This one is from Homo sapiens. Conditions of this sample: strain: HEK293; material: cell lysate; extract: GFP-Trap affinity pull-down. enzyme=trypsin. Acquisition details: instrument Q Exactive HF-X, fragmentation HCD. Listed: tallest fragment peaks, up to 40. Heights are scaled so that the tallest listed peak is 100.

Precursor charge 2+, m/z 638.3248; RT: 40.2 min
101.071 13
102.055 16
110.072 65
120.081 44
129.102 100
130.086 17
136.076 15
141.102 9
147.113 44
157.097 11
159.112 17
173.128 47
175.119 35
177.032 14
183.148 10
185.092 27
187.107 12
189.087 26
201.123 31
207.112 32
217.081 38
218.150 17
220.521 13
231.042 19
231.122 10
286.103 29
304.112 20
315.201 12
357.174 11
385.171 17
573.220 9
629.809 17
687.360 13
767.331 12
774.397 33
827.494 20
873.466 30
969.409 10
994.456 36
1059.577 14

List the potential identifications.
SESVVSGLDSPAK
Certainty: 0.99

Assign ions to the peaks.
[(102.06, "imm(E)"), (129.10, "y1-H2O"), (130.09, "y1-NH3"), (147.11, "y1"), (189.09, "a2"), (201.12, "y2-NH3"), (217.08, "b2"), (218.15, "y2"), (286.10, "b3-H2O"), (304.11, "b3"), (315.20, "y3"), (385.17, "b4-H2O"), (629.81, "precursor-NH3²⁺"), (687.36, "y7"), (774.40, "y8"), (873.47, "y9"), (1059.58, "y11")]

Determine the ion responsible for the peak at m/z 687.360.
That's y7 at m/z 687.360, in other words the last 7 residues (GLDSPAK), charge 1+.

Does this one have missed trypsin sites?
Count: 0.

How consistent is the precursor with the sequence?
That is an error of -0.3 ppm, since the calculated m/z is 638.3250.

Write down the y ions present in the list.
y1, y2, y3, y7, y8, y9 and y11.